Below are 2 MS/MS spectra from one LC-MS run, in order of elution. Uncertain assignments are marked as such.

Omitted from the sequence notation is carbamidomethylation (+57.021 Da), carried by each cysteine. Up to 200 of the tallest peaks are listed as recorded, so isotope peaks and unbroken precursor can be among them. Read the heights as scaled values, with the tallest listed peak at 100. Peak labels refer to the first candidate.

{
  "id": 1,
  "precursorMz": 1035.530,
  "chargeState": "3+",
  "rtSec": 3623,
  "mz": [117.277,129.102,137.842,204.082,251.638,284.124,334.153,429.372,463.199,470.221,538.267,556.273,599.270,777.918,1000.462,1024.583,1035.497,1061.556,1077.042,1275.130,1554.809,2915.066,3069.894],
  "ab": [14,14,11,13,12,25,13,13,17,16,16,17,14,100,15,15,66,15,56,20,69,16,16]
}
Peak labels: 1061.556 = y9 | 1554.809 = y14 | 777.918 = y14++ | 1077.042 = y20++ | 1275.130 = y24++ | 556.273 = b5 | 129.102 = y1-H2O | 538.267 = b5-H2O | 470.221 = internal PESGV
First choice: ELQNAPDAIPESGVEPPALDTAWVEATRK
Estimated probability: 60%
Could also be: anything else (prob. 40%)

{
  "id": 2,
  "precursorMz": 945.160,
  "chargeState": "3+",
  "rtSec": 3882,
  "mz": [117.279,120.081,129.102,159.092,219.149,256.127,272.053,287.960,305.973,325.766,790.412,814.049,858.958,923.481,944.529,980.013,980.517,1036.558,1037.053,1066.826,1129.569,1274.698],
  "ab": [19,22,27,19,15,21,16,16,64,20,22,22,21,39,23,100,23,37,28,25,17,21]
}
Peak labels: 1274.698 = y11 | 858.958 = y15++ | 923.481 = y16++ +E | 980.013 = y17++ +L | 1036.558 = y18++ +I | 129.102 = y1-H2O | 256.127 = b3-H2O | 159.092 = imm. W | 980.517 = y17++ 13C | 1037.053 = y18++ 13C
First choice: ATTSTNWILESQNINELKSEINSLK
Estimated probability: 60%
Could also be: anything else (prob. 40%)

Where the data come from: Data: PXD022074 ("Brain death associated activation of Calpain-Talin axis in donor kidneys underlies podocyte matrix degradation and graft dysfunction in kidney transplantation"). The sample derives from Homo sapiens. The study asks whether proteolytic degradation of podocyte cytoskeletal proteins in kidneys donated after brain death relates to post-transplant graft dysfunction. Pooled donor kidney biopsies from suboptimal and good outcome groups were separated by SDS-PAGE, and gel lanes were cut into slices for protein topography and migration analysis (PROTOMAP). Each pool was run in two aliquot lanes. Sample details: run type: fraction series; material: kidney cortex biopsy, pooled; fraction: gel slice 13. Proteins were subjected to digestion with trypsin. Measured on Q Exactive HF.